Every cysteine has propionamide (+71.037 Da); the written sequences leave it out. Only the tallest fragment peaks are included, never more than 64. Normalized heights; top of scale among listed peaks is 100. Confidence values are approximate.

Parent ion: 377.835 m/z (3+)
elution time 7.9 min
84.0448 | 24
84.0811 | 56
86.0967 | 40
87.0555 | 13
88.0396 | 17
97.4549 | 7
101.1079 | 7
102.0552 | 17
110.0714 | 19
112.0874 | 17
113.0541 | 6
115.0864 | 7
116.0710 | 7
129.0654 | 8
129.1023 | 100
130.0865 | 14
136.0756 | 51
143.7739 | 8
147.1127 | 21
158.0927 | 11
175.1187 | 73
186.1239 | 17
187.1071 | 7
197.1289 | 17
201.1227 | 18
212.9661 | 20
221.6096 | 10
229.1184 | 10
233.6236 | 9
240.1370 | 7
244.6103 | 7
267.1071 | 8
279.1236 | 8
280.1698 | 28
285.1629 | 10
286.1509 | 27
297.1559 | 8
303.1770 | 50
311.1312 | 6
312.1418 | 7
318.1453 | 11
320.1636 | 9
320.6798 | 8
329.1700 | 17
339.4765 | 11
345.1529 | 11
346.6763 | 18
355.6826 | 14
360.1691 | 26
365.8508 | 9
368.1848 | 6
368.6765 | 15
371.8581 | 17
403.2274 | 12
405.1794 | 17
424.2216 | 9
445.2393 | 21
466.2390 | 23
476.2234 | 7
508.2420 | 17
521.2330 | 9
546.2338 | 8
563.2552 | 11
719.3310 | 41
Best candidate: KM[Oxidation]EM[Oxidation]NYQR
Certainty: 99%
Modified residues: oxidation on M2 and oxidation on M4
Chemical formula: C45H74N14O16S2
Calculated mass: 1130.4849 Da
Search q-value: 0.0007
Protein: Elongator complex protein 1 (ELP1, E1BBQ3)
Protein positions: 926-933
Measured neutral mass: 1130.483 Da
Explained peaks: 175.1187 = y1, 303.1770 = y2, 466.2390 = y3, 233.6236 = y3²⁺, 405.1794 = b3, 158.0927 = y1-NH3, 286.1509 = y2-NH3, 563.2552 = y4-NH3, 101.1079 = a1, 84.0448 = E-H2O immonium, 84.0811 = K-NH3 immonium, 87.0555 = N immonium, 102.0552 = E immonium, 112.0874 = R-NH3 immonium, 136.0756 = Y immonium

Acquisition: The origin of the sample is Bos taurus. The proteins underwent trypsin digestion. Instrument of acquisition: Q Exactive HF.